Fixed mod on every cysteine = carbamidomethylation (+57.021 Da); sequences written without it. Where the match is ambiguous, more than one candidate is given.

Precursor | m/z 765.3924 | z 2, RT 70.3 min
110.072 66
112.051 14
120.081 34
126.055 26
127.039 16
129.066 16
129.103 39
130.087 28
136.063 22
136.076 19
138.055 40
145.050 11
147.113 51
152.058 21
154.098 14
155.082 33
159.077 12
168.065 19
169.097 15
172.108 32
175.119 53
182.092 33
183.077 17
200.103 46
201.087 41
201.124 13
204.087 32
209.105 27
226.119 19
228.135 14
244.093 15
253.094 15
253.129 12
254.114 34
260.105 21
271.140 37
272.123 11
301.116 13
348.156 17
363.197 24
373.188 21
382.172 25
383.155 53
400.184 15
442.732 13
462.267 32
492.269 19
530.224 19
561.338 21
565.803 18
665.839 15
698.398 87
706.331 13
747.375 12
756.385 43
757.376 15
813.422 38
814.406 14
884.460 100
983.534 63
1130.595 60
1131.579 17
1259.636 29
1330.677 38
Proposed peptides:
- QAAEFVADHVVTSR: 0.99
Modifications: none
Cleavages seen: 11 of 13
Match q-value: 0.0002
Species: Caenorhabditis elegans
Stretches of unproven order: Q1-A2, T12-S13
Matched peaks:
175.119,y1
363.197,y3
462.267,y4
561.338,y5
698.398,y6
813.422,y7
884.460,y8
442.732,y8(2+)
983.534,y9
492.269,y9(2+)
1130.595,y10
565.803,y10(2+)
1259.636,y11
1330.677,y12
665.839,y12(2+)
200.103,b2
271.140,b3
400.184,b4
182.092,b2-H2O
183.077,b2-NH3
253.129,b3-H2O
254.114,b3-NH3
382.172,b4-H2O
383.155,b4-NH3
530.224,b5-NH3
172.108,a2
756.385,precursor-H2O(2+)
201.087,internal-AE
201.124,internal-VT
253.094,internal-DH
272.123,internal-AAE
348.156,internal-AEF
110.072,Imm-H
120.081,Imm-F

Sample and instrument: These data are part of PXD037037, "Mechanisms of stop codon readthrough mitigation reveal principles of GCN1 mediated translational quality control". The study's record names Caenorhabditis elegans and Homo sapiens. The digesting enzyme was trypsin. Peptides were fragmented with HCD and the spectra were recorded on Q Exactive HF.